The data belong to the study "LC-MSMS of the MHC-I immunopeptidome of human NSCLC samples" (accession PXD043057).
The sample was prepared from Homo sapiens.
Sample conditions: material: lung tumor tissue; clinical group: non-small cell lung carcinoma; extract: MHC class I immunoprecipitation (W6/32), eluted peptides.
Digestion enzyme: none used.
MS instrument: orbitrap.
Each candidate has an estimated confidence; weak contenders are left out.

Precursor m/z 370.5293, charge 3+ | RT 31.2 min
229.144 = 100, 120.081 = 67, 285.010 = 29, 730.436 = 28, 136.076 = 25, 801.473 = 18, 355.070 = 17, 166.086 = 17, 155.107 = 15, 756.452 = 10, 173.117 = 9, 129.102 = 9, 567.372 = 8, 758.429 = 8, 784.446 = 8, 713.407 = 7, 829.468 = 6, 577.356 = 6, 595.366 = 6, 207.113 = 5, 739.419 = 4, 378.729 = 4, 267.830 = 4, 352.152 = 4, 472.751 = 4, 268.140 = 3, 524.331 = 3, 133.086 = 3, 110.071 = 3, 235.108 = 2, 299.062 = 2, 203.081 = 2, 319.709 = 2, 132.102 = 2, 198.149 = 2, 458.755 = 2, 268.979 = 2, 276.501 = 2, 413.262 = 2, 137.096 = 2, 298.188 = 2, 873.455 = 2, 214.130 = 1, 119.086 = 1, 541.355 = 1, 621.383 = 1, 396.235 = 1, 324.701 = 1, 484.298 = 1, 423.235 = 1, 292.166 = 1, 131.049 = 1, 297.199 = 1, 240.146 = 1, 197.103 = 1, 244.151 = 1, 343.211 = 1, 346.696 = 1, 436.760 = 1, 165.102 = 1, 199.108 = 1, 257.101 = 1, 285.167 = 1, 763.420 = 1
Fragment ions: {"Imm-F": 120.081, "a6": 730.436, "Imm-Y": 136.076, "a7": 801.473, "y1": 166.086, "a5": 567.372, "b6": 758.429, "b7": 829.468, "b5-H2O": 577.356, "b5": 595.366, "y3": 352.152, "b8++": 472.751, "b2": 268.140, "b4": 524.331, "b5++": 298.188, "b3": 396.235, "a2": 240.146}
Matches: {"[Gln->pyro-Glu]-QRKKAYADF": 0.99}
Formula: C51H76N14O14
Error: -0.4 ppm
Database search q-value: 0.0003
Protein's organism: Homo sapiens
Neutral mass: 1108.566 Da
Order not shown by the fragments: Q1-R2